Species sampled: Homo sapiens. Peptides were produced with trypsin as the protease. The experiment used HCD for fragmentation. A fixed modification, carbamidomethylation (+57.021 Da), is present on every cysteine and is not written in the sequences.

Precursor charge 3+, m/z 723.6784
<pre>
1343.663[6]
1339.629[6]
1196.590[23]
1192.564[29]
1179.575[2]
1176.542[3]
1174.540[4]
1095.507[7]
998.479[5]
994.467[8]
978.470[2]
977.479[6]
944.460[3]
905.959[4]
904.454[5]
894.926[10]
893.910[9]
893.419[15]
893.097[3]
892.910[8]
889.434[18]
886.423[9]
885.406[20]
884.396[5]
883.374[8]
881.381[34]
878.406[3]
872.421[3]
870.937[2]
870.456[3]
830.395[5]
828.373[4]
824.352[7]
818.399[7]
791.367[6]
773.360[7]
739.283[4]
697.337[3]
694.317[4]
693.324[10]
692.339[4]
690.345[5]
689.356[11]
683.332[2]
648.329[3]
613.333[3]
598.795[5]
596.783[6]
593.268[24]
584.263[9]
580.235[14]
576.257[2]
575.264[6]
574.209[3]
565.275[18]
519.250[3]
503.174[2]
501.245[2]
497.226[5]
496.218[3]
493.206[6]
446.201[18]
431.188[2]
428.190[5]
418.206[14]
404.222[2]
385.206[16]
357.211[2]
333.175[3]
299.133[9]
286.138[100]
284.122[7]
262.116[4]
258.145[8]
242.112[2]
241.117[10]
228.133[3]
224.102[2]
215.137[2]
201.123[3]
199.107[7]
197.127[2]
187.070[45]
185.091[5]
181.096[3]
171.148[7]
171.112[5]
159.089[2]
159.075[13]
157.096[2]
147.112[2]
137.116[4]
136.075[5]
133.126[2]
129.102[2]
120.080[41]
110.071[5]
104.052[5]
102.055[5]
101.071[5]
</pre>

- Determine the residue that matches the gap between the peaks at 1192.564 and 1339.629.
  The gap equals 147.065 and corresponds to phenylalanine (F), which has a residue mass of 147.068.

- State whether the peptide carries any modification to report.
  The answer is no.

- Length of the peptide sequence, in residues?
  The peptide has 21 residues.

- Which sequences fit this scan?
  {"DAVVPSGGFFPTIGMLSCGEK": 0.99}

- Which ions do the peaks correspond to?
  {"immonium E": 102.055, "immonium M": 104.052, "immonium F": 120.080, "y1-H2O": 129.102, "y1": 147.112, "internal PS-CO": 157.096, "a2": 159.075, "internal AV": 171.112, "internal PT-H2O": 181.096, "internal PS": 185.091, "b2": 187.070, "internal VP": 197.127, "internal PT": 199.107, "internal LS": 201.123, "internal TI": 215.137, "internal PSG-H2O": 224.102, "internal PSG": 242.112, "a3": 258.145, "internal GGF": 262.116, "b3": 286.138, "internal PSGG": 299.133, "y3": 333.175, "a4": 357.211, "b4": 385.206, "internal PSGGF": 446.201, "y4": 493.206, "y5": 580.235, "internal PSGGFF": 593.268, "y11++": 596.783, "internal PTIGML": 613.333, "b8": 683.332, "y6": 693.324, "y7": 824.352, "b9": 830.395, "y8": 881.381, "y17-NH3++": 884.396, "y17++": 892.910, "y17++ 13C": 893.419, "b10": 977.479, "y9": 994.467, "y10": 1095.507, "y11-H2O": 1174.540, "y11": 1192.564, "y12": 1339.629}

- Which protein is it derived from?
  SPRY domain-containing protein 3 (SPRYD3, Q8NCJ5), residues 412 to 432.